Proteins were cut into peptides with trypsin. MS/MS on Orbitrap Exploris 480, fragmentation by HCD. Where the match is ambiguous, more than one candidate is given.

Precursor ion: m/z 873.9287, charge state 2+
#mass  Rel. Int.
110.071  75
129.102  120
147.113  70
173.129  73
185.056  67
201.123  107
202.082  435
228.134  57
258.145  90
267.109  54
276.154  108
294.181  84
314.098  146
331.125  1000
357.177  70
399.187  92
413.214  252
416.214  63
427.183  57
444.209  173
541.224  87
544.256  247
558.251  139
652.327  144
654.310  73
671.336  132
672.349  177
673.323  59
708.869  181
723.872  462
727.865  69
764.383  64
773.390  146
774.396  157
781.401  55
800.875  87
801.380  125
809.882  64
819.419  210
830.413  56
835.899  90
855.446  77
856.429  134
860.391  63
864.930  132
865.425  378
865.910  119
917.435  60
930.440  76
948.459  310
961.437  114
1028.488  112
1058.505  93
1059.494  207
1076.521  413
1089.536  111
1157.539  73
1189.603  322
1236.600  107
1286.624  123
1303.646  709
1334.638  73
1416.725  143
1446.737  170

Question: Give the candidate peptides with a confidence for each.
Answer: SNEINLQEFKMHEK
Estimated confidence: firm

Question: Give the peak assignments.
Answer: 147.113 is y1 +K, 276.154 is y2 +E, 413.214 is y3 +H, 544.256 is y4 +M, 672.349 is y5 +K, 819.419 is y6 +F, 948.459 is y7 +E, 1076.521 is y8 +Q, 1189.603 is y9 +L, 1303.646 is y10 +N, 652.327 is y10²⁺, 1416.725 is y11 +I, 708.869 is y11²⁺, 773.390 is y12²⁺ +E, 830.413 is y13²⁺ +N, 202.082 is b2 +SN, 331.125 is b3 +E, 444.209 is b4 +I, 558.251 is b5 +N, 671.336 is b6 +L, 1334.638 is b11, 800.875 is b13²⁺ +HE, 129.102 is y1-H2O, 258.145 is y2-H2O, 1058.505 is y8-H2O, 1059.494 is y8-NH3, 1286.624 is y10-NH3, 764.383 is y12-H2O²⁺, 185.056 is b2-NH3, 314.098 is b3-NH3, 427.183 is b4-NH3, 541.224 is b5-NH3, 654.310 is b6-NH3, 416.214 is a4, 864.930 is precursor-H2O²⁺, 228.134 is int. IN, 267.109 is int. HE, 357.177 is int. NEI, 110.071 is imm H, 801.380 is b13²⁺ iso1

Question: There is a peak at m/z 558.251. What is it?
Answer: Ion: b5. m/z: 558.251. Corresponds to the first 5 residues (SNEIN), charge 1+.

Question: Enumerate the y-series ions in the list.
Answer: y1, y2, y3, y4, y5, y6, y7, y8, y9, y10, y11, y12 and y13.

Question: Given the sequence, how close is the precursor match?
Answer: Since the calculated m/z is 873.9276, the error works out to +1.2 ppm.

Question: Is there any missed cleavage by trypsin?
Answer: The chain stayed uncut after K10, which makes 1.